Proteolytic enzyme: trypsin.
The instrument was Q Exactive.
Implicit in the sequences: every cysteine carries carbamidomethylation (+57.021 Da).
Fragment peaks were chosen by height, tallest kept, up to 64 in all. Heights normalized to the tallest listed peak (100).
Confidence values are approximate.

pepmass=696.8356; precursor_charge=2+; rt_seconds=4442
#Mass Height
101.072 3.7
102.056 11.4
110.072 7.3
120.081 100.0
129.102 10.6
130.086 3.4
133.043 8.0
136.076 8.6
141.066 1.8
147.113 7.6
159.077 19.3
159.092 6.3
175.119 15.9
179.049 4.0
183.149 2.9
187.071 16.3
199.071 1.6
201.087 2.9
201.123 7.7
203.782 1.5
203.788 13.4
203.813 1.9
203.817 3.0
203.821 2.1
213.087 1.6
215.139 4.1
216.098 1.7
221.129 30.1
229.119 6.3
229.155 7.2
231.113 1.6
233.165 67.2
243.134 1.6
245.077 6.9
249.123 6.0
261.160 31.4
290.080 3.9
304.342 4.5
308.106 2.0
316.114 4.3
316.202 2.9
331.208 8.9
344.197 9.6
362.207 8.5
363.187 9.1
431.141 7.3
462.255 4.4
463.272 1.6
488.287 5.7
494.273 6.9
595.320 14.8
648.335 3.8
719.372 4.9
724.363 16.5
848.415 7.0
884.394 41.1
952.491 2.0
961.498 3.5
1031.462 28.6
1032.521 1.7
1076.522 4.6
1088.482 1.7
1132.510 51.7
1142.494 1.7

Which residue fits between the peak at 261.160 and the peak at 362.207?
The distance between the peaks is 101.047, which fits the residue mass of threonine (T), 101.048.

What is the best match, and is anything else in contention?
FLTFCETYGVR (almost certain, 99%)

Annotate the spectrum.
102.056 is immonium E; 120.081 is immonium F; 133.043 is immonium C(cam); 136.076 is immonium Y; 175.119 is y1; 215.139 is LT internal; 221.129 is TF-CO internal; 231.113 is TF-H2O internal; 233.165 is a2; 249.123 is TF internal; 261.160 is b2; 290.080 is CE internal; 308.106 is FC internal; 331.208 is y3; 344.197 is b3-H2O; 362.207 is b3; 494.273 is y4; 595.320 is y5; 724.363 is y6; 884.394 is y7; 1031.462 is y8; 1132.510 is y9
Probably mixed in: DAEDIEAWVSEK (2+), giving 147.113 is y1; 187.071 is b2; 316.114 is b3; 363.187 is y3; 431.141 is b4; 462.255 is y4; 648.335 is y5; 719.372 is y6; 848.415 is y7; 961.498 is y8; 1076.522 is y9